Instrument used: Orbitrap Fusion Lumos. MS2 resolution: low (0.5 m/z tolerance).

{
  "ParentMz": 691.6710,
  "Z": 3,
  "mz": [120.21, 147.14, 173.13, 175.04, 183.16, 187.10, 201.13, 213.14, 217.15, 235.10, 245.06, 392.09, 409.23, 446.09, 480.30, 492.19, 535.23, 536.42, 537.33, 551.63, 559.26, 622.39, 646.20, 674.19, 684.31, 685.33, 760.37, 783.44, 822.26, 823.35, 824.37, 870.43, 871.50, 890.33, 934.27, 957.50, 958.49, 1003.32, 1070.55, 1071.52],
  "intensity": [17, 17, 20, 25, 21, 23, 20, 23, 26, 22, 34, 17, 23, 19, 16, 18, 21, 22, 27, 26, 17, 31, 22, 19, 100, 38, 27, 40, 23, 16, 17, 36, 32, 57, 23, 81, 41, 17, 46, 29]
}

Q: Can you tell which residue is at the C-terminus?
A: R, arginine.

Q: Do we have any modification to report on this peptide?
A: Yes. On the peptide: oxidation on M4.

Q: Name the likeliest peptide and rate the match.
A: DEVM(+15.99)GDNLLLSSVFQFSR
Confidence: confident

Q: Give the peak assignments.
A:
y5: 684.31
y8: 957.50
b8: 890.33
y9: 1070.55
y8 M+1: 958.49
y6: 783.44
y5 M+1: 685.33
y7: 870.43
b2: 245.06
y9 M+1: 1071.52
y4: 537.33
a2: 217.15
y1: 175.04
y3: 409.23
b12 2+ or b6-NH3: 646.20
y3-NH3 or y6 2+: 392.09
b9: 1003.32
b10 2+: 559.26
imm(F): 120.21

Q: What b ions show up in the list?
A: b2, b8, b9 and b10.

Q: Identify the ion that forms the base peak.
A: m/z 684.31 is y5: the last 5 residues (FQFSR), charge 1+.

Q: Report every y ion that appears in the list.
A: y1, y3, y4, y5, y6, y7, y8 and y9.

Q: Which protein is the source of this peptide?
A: Centrosomal protein of 170 kDa (Cep170, Q6A065), residues 1409 to 1426.